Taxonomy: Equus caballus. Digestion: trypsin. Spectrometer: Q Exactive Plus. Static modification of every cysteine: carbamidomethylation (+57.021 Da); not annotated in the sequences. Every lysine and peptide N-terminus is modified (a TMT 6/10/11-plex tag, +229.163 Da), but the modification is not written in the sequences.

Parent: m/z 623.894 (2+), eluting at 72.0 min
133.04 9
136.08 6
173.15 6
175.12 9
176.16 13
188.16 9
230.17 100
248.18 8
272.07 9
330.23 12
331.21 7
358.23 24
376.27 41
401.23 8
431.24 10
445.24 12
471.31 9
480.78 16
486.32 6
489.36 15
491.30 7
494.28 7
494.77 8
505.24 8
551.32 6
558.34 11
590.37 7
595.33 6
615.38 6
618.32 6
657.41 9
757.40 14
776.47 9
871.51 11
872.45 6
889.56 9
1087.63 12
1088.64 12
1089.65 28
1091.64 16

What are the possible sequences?
QLSVVDK 0.99

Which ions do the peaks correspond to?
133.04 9 ?
136.08 6 ?
173.15 6 ?
175.12 9 ?
176.16 13 ?
188.16 9 ?
230.17 100 intact tag
248.18 8 ?
272.07 9 ?
330.23 12 a1
331.21 7 ?
358.23 24 b1
376.27 41 y1
401.23 8 ?
431.24 10 ?
445.24 12 ?
471.31 9 b2
480.78 16 ?
486.32 6 ?
489.36 15 ?
491.30 7 y2
494.28 7 ?
494.77 8 ?
505.24 8 ?
551.32 6 ?
558.34 11 b3
590.37 7 y3
595.33 6 ?
615.38 6 precursor-NH3 2+
618.32 6 ?
657.41 9 b4
757.40 14 ?
776.47 9 y5
871.51 11 b6
872.45 6 ?
889.56 9 y6
1087.63 12 ?
1088.64 12 ?
1089.65 28 ?
1091.64 16 ?

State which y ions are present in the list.
y1, y2, y3, y5 and y6.

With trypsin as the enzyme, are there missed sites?
Count: 0.

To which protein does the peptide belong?
Alpha-2-macroglobulin like 1 (A2ML1, F6YA47), residues 229 to 235.

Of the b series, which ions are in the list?
b1, b2, b3, b4 and b6.